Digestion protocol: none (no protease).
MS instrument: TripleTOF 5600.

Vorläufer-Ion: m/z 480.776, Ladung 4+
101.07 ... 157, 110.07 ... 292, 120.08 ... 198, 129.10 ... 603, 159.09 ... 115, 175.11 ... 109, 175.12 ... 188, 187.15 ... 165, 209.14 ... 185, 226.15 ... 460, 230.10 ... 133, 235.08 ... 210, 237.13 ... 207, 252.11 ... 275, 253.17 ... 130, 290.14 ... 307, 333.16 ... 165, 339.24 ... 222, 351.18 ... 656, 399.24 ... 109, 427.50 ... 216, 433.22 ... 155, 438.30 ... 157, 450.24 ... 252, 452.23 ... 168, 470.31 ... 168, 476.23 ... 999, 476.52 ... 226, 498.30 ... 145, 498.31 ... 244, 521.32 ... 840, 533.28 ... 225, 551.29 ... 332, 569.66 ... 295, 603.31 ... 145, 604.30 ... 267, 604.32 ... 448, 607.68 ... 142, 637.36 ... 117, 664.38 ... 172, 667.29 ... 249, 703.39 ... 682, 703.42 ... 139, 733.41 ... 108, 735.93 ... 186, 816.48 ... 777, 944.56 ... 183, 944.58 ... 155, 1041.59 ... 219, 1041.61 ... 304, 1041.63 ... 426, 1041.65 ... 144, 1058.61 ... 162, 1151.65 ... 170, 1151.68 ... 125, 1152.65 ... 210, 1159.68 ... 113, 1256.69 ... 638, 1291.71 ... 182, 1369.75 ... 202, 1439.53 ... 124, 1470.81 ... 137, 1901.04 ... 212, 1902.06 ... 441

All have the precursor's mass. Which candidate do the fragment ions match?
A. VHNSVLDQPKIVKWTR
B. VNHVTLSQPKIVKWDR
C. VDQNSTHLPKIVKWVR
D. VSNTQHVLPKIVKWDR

Choice B (VNHVTLSQPKIVKWDR). b and y ions matched to peaks: 4 for A, 17 for B, 2 for C and 10 for D.

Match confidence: near certain, 99%
Labelled peaks:
175.12  y1
290.14  y2
476.23  y3
604.32  y4
703.39  y5
816.48  y6
944.56  y7
1041.63  y8
521.32  y8++
1256.69  y10
735.93  y12++
569.66  y14+++
427.50  y14++++
607.68  y15+++
351.18  b3
450.24  b4
551.29  b5
664.38  b6
230.10  y3-NH3++
1151.68  y9-H2O
1152.65  y9-NH3
333.16  b3-H2O
433.22  b4-NH3
533.28  b5-H2O
733.41  b7-H2O
476.52  parent-NH3++++
209.14  int. HV-CO
226.15  int. PK
237.13  int. HV
252.11  int. NH
339.24  int. PKI
452.23  int. NHVT
110.07  immonium H
159.09  immonium W